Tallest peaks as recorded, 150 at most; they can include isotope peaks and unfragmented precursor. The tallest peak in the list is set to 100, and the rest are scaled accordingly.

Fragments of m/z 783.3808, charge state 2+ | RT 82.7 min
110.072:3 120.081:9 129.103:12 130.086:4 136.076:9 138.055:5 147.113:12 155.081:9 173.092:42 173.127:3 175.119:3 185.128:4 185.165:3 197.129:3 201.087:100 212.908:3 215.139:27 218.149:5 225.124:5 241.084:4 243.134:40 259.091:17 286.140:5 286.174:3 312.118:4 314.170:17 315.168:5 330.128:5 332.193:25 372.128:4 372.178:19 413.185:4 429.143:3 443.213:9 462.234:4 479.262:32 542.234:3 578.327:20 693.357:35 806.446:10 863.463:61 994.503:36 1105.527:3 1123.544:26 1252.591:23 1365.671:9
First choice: AEIEEMGIDVFNAK [very high]
Modifications: none
Molecular formula: C68H108N16O24S
Error: +1.7 ppm
Matched intensity: 90%
Bond coverage: 12 of 13
From protein: Isoleucine--tRNA ligase (ileS, A0A4Y4B5N8)
Residues: 116-129
Neutral mass: 1564.747 Da
Order not fixed by the main ion series: A1-E2
What each peak is:
- 147.113: y1
- 218.149: y2
- 332.193: y3
- 479.262: y4
- 578.327: y5
- 693.357: y6
- 806.446: y7
- 863.463: y8
- 994.503: y9
- 1123.544: y10
- 1252.591: y11
- 1365.671: y12
- 201.087: b2
- 314.170: b3
- 443.213: b4
- 129.103: y1-H2O
- 130.086: y1-NH3
- 315.168: y3-NH3
- 462.234: y4-NH3
- 1105.527: y10-H2O
- 173.092: a2
- 286.174: a3
- 215.139: int(EI-CO)
- 225.124: int(EI-H2O)
- 241.084: int(EE-H2O)
- 243.134: int(EI)
- 259.091: int(EE)
- 286.140: int(GID)
- 372.178: int(EIE)
- 120.081: immonium F

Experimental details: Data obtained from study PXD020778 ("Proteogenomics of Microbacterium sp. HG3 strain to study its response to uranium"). The sample is from Microbacterium sp. Digestion was done with trypsin. Note that the instrument was Q Exactive HF.